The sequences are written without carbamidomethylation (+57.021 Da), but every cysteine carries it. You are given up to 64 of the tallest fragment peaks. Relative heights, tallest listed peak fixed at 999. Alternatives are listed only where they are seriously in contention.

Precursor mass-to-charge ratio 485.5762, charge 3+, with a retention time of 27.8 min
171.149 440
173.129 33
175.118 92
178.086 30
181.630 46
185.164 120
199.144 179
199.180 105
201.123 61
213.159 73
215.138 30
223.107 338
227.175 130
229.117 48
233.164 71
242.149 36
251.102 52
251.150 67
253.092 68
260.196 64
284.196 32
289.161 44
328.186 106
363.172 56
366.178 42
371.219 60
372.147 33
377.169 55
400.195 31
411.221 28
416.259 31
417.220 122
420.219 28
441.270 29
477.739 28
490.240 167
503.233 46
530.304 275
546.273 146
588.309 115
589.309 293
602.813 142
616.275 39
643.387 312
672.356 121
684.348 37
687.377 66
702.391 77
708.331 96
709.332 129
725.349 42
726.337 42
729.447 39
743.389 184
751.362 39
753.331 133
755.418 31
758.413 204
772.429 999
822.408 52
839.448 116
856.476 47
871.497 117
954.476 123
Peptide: SYLHDHIVWER, firm, 99%
PTMs: none | Elemental formula: C67H95N19O18 | Precursor error: -2.4 ppm | Matched intensity: 28% | Bond coverage: 9 of 10
What each peak is:
171.149 440 unassigned
173.129 33 unassigned
175.118 92 y1
178.086 30 unassigned
181.630 46 unassigned
185.164 120 unassigned
199.144 179 unassigned
199.180 105 unassigned
201.123 61 unassigned
213.159 73 unassigned
215.138 30 unassigned
223.107 338 a2
227.175 130 unassigned
229.117 48 unassigned
233.164 71 unassigned
242.149 36 unassigned
251.102 52 b2
251.150 67 unassigned
253.092 68 unassigned
260.196 64 unassigned
284.196 32 unassigned
289.161 44 unassigned
328.186 106 unassigned
363.172 56 unassigned
366.178 42 int LHD
371.219 60 unassigned
372.147 33 unassigned
377.169 55 b6(2+)
400.195 31 unassigned
411.221 28 y6-18(2+)
416.259 31 unassigned
417.220 122 unassigned
420.219 28 unassigned
441.270 29 unassigned
477.739 28 y7(2+)
490.240 167 y3
503.233 46 int LHDH
530.304 275 unassigned
546.273 146 y8(2+)
588.309 115 unassigned
589.309 293 y4
602.813 142 y9(2+)
616.275 39 b5
643.387 312 unassigned
672.356 121 unassigned
684.348 37 y10(2+)
687.377 66 unassigned
702.391 77 y5
708.331 96 unassigned
709.332 129 unassigned
725.349 42 unassigned
726.337 42 unassigned
729.447 39 unassigned
743.389 184 unassigned
751.362 39 unassigned
753.331 133 b6
755.418 31 unassigned
758.413 204 unassigned
772.429 999 unassigned
822.408 52 unassigned
839.448 116 y6
856.476 47 unassigned
871.497 117 unassigned
954.476 123 y7

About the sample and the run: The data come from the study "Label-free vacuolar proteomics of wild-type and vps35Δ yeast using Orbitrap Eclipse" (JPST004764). Origin (species): Saccharomyces cerevisiae. The study asks which proteins, especially retromer cargoes, accumulate in the vacuole when the retromer subunit Vps35 is missing. Vacuoles were isolated from wild-type and vps35 deletion budding yeast grown to stationary phase and compared by label-free proteomics. Experimental condition: strain: BY4741; material: isolated vacuoles; genotype: vps35 deletion; time: stationary phase. Protease: trypsin. Spectra were acquired by HCD fragmentation; the instrument was Orbitrap Eclipse.